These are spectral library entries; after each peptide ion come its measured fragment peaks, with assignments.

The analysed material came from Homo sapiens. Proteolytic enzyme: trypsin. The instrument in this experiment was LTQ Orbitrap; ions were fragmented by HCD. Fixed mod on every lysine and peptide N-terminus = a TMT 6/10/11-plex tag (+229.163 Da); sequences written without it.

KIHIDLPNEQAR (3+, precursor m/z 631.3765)
110.071	29	H immonium
116.071	5	?
155.126	5	?
158.092	10	y1-NH3
158.129	6	?
158.137	5	?
159.133	8	?
175.119	34	y1
176.159	5	?
188.160	5	?
212.103	11	PN internal
223.156	8	IH-CO internal
230.170	53	tag ion
246.156	5	y2
247.197	5	?
248.181	6	?
251.150	5	IH internal
280.221	20	?
294.218	24	b1 2+
336.763	30	?
341.146	11	PNE internal
350.760	16	b2 2+
356.233	5	?
374.215	14	y3
376.276	5	?
405.292	50	?
417.254	6	?
419.290	54	b3 2+
429.302	7	?
430.305	11	?
433.310	6	?
461.834	8	?
469.205	7	PNEQ internal
475.832	10	b4 2+
530.337	5	?
532.844	5	?
533.345	100	b5 2+
543.388	5	?
575.889	9	?
587.429	20	b1
589.887	21	b6 2+
600.273	6	y5-NH3
617.302	8	y5
652.454	6	?
680.445	7	?
695.436	6	b8 2+
697.325	9	y6-NH3
700.513	7	b2
714.354	45	y6
827.438	66	y7
859.487	5	?
867.496	11	?
867.999	16	?
868.498	20	?
907.558	7	?
908.558	17	?
911.564	5	?
942.465	30	y8
1055.548	17	y9
1065.682	6	b5
1192.608	14	y10
1305.692	6	y11
1575.862	5	?
1577.862	10	?
Assignment confidence: high

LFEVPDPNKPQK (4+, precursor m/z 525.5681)
110.071	38	?
115.087	5	?
116.071	4	?
120.081	48	F immonium
136.076	16	?
147.059	4	?
159.092	4	?
167.082	6	?
173.150	3	?
175.087	3	?
175.119	18	?
175.157	4	?
183.055	9	?
184.109	3	PN-CO internal
185.092	15	PD-CO internal
188.160	6	?
212.103	11	PN internal
213.087	19	PD internal
230.170	100	tag ion
248.181	27	?
285.185	6	?
287.192	4	?
301.198	5	y3 2+
308.176	3	?
313.244	4	?
315.260	12	a1
327.682	4	?
330.271	6	?
343.254	30	b1
361.211	7	?
376.276	34	y1
387.256	4	?
415.253	7	?
418.205	5	?
424.251	10	?
433.297	10	?
462.329	6	a2
472.309	6	b2-H2O
479.827	13	y4 2+
490.322	26	b2
496.303	3	?
500.305	5	?
504.334	8	y2
521.292	9	?
536.849	10	y5 2+
541.366	6	?
569.362	11	PNK internal
585.374	52	y6 2+
588.307	10	?
591.370	16	a3
601.388	40	y3
619.366	79	b3
640.367	6	?
668.359	12	?
677.396	3	?
680.337	6	?
690.439	5	a4
691.420	5	y8 2+
718.433	16	b4
808.394	4	?
895.495	4	?
930.515	4	b6
1012.616	7	?
1014.624	5	?
Assignment confidence: high

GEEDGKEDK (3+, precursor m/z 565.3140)
155.126	6	?
157.133	8	?
159.133	4	?
173.149	9	?
175.156	9	?
186.153	5	?
188.160	10	?
229.167	4	?
230.170	100	tag ion
287.192	7	b1
321.213	8	?
359.213	4	?
376.276	45	y1
388.240	6	a2
416.235	9	b2
491.304	11	y2
505.317	3	?
517.277	4	a3
517.816	36	y5 2+
544.372	4	?
545.278	9	b3
575.334	6	y6 2+
588.319	9	?
602.322	5	b7 2+
620.347	8	y3
639.852	4	y7 2+
641.419	4	?
659.363	5	?
659.830	20	b8 2+
660.301	43	b4
668.829	13	?
717.325	4	b5
732.882	11	?
733.387	12	?
734.349	4	?
759.891	11	?
760.395	18	?
768.402	20	?
768.903	48	?
769.405	84	?
876.495	5	?
877.500	9	?
878.500	14	?
880.508	8	?
1047.499	4	?
1089.493	3	?
1160.520	4	?
1161.529	8	?
1162.527	10	?
1179.541	3	?
1180.537	5	?
1182.541	4	?
1307.636	4	?
1308.641	7	?
1360.648	4	?
1361.654	7	?
1363.661	10	?
1367.669	7	?
1377.671	9	?
1378.677	9	?
1379.671	17	?
1380.678	19	?
1381.675	23	?
1385.686	15	?
Assignment confidence: high